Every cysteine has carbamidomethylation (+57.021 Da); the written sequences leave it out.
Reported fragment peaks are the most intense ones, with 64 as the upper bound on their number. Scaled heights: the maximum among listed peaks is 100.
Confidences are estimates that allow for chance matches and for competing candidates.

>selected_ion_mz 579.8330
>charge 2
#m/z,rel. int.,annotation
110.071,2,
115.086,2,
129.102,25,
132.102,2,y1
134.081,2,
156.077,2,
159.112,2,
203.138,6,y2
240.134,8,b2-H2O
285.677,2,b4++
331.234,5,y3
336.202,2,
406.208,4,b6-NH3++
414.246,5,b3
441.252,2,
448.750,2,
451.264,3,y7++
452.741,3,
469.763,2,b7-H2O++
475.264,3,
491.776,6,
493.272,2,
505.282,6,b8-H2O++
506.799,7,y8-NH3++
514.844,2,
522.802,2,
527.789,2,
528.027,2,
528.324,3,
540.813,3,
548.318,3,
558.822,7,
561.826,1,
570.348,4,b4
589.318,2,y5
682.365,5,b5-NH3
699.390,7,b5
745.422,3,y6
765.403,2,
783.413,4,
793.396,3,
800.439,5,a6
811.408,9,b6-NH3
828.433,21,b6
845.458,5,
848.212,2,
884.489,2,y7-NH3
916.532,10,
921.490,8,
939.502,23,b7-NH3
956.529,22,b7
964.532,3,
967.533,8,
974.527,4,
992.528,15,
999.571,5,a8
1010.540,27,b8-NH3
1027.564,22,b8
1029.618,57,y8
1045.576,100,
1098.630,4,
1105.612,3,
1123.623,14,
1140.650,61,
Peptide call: EKRREEKAL - near certain
Modifications: none | Chemical formula: C48H87N17O16 | Calculated mass: 1157.6517 Da | Bonds covered: 8 of 8 | Protein match: Protein MAK16 homolog (C16A3.6, Q18035) | Position in protein: 145-153 | Protein's organism: Caenorhabditis elegans | Precursor neutral mass: 1157.651 Da

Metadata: Sample species: Caenorhabditis elegans. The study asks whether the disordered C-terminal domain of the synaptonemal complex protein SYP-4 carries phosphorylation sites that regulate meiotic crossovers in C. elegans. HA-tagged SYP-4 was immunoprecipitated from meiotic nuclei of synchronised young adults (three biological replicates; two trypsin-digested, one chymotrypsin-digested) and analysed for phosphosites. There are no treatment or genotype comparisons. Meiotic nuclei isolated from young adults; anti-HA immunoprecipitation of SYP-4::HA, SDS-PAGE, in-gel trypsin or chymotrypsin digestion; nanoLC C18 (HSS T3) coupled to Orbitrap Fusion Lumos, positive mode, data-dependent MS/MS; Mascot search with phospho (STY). Recorded for this sample: strain: syp-4::ha(ie29); gfp::cosa-1(meIs8); genotype: HA-tagged SYP-4, GFP-tagged COSA-1; material: meiotic nuclei from germline; time: young adult (48 hours after L1); medium: peptone-enriched nematode growth medium with E. coli OP50; treatment: bait: anti-HA antibody (SYP-4::HA); extract: anti-HA immunoprecipitation, in-gel digestion. Enzymatic digestion was performed using chymotrypsin.